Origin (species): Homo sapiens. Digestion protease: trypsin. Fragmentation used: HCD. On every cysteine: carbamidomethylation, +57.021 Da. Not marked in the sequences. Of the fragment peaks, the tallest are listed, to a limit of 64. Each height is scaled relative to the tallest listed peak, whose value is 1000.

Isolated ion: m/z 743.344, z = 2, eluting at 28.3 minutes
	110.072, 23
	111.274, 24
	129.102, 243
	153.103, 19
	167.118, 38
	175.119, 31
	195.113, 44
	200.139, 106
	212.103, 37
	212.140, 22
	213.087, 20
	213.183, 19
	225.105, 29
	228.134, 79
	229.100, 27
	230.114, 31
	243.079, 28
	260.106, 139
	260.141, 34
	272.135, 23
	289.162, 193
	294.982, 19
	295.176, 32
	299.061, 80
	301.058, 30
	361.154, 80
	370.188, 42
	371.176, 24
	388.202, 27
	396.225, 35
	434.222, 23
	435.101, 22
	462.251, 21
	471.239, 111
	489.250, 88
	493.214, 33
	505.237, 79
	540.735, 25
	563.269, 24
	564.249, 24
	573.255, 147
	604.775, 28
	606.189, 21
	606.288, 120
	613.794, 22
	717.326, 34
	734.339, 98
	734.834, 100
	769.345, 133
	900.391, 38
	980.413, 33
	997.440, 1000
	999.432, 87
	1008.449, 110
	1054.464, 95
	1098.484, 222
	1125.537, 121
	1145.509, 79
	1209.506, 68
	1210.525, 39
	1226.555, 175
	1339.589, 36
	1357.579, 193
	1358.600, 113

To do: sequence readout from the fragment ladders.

The neutral mass calculated from the precursor m/z 743.344 and charge 2+ is 1484.673 Da.

y ladder from the C-terminus, baseline water + proton = 19.018:
y1 175.119: +156.101 = R
y2 289.162: +114.043 = N
y4 505.237: +216.075 = perhaps D + T, or E + S (order unknown)
y5 606.288: +101.051 = T
y6 769.345: +163.057 = Y
y7 900.391: +131.046 = M
y8 997.440: +97.049 = P
y9 1098.484: +101.044 = T
y10 1226.555: +128.071 = Q
y11 1357.579: +131.024 = M
Subtracting the last y ion from MH+: 128.10 = K

The b series is read from the N-terminus and starts from a proton (1.007):
b2 260.141: +259.134 = perhaps K + M (order unknown)
b3 388.202: +128.061 = Q
b4 489.250: +101.048 = T

What the steps support is KMQTPMYT[gap 216.075]NR; they leave the rest open.

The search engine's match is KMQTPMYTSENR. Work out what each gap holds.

- SE: calculated 216.075, observed 216.075
The peptide's calculated mass is 1484.675 Da.

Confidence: confident, 99%
Fragment assignments:
mz,ion
175.119,y(1)
212.103,int(QT-H2O)
229.100,int(PM)
230.114,int(QT)
260.106,int(MQ)
260.141,b(2)
272.135,y(2)-NH3
289.162,y(2)
361.154,int(MQT)
370.188,b(3)-H2O
371.176,b(3)-NH3
388.202,b(3)
471.239,b(4)-H2O
489.250,b(4)
493.214,int(TPMY)
505.237,y(4)
540.735,y(9)-H2O^2+
604.775,y(10)-H2O^2+
606.288,y(5)
734.339,p-H2O^2+
734.834,p-NH3^2+
769.345,y(6)
900.391,y(7)
980.413,y(8)-NH3
997.440,y(8)
1098.484,y(9)
1209.506,y(10)-NH3
1226.555,y(10)
1339.589,y(11)-H2O
1357.579,y(11)